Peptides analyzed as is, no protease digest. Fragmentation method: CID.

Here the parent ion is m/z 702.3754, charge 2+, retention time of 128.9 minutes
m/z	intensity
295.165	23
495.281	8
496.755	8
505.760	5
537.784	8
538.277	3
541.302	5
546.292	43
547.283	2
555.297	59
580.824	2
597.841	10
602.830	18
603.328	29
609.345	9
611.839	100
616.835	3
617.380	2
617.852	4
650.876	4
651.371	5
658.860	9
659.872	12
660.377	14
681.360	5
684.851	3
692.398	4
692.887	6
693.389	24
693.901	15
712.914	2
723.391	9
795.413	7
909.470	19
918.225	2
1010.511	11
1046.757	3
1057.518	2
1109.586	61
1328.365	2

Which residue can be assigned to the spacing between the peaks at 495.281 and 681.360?
Gap 186.079: tryptophan (W), residue mass 186.079.

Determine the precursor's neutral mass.
Taking the proton mass 1.00728 off the m/z and then multiplying by 2 gives 1402.736 Da.

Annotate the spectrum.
{"295.165": "y2+ +LY", "495.281": "y4+ +TV", "681.360": "y5+ +W", "609.345": "b5+", "723.391": "b6+ +N", "909.470": "b7+ +W", "1010.511": "b8+ +T", "505.760": "b8++", "1109.586": "b9+ +V", "555.297": "b9++", "611.839": "b10++ +L", "496.755": "b8-H2O++", "546.292": "b9-H2O++", "602.830": "b10-H2O++", "603.328": "b10-NH3++"}

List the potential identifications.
{"NPRQINWTVLY": "very high"}

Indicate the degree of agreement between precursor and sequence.
A theoretical m/z of 702.3751 puts the error at +0.4 ppm.

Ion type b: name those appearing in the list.
b5, b6, b7, b8, b9 and b10.

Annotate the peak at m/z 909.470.
You are looking at b7+ at m/z 909.470, which corresponds to the first 7 residues (NPRQINW), charge 1+.